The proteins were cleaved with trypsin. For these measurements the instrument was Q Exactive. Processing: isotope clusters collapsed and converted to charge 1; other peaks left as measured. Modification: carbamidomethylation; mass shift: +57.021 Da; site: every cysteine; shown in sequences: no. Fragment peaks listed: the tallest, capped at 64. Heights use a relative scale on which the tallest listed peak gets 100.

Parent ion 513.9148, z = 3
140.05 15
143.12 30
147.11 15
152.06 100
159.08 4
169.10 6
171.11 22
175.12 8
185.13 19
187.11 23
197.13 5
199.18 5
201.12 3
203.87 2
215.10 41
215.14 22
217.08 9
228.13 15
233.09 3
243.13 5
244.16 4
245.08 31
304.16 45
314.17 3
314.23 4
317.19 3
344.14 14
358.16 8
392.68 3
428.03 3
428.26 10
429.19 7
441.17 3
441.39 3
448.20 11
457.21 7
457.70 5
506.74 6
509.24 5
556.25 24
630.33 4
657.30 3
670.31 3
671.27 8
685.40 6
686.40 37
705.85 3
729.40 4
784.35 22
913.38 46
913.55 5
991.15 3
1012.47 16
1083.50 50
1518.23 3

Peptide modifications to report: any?
Nope.

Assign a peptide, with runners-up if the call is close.
VDEIAVELDHDER (0.99)

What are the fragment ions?
y9 1083.50 | y2 304.16 | b2 215.10 | int DE 245.08 | int AV-CO 143.12 | y4 556.25 | a2 187.11 | int AV 171.11 | int EI-CO 215.14 | y6 784.35 | int IA 185.13 | y8 1012.47 | b3 344.14 | y7-H2O 2+ 448.20 | int DE-CO 217.08 | int DEI 358.16 | y5 671.27 | y1 175.12 | y7 2+ 457.21 | int DEIA 429.19 | y8 2+ 506.74 | int EI 243.13 | y6 2+ 392.68

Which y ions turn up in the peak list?
y1, y2, y4, y5, y6, y7, y8 and y9.

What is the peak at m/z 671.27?
Assignment for m/z 671.27: y5, i.e. the last 5 residues (DHDER), charge 1+.

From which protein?
Multifunctional protein pyr-1 (pyr-1, Q18990), residues 2159 to 2171.